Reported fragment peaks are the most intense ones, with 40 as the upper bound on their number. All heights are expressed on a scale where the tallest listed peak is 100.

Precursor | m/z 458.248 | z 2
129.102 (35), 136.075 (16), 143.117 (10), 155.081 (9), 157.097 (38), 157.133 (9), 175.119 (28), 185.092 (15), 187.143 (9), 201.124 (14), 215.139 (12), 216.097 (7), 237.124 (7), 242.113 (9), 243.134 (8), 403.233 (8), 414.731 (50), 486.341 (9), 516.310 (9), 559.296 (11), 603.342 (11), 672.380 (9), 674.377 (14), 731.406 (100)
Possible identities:
- SPGASLVER | high
Bonds covered: 7 of 8
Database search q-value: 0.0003
Stretches of unproven order: V7-E8
Fragment annotation:
129.102 35 n/a
136.075 16 n/a
143.117 10 n/a
155.081 9 int PG
157.097 38 a(2)
157.133 9 n/a
175.119 28 y(1)
185.092 15 b(2)
187.143 9 n/a
201.124 14 int SL
215.139 12 n/a
216.097 7 int GAS
237.124 7 n/a
242.113 9 b(3)
243.134 8 n/a
403.233 8 y(3)
414.731 50 y(8)^2
486.341 9 n/a
516.310 9 y(4)
559.296 11 n/a
603.342 11 y(5)
672.380 9 n/a
674.377 14 y(6)
731.406 100 y(7)

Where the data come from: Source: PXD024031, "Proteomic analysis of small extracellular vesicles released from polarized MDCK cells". The sample was obtained from Canis lupus familiaris. Digested with trypsin. Tandem mass spectra were obtained on Q Exactive.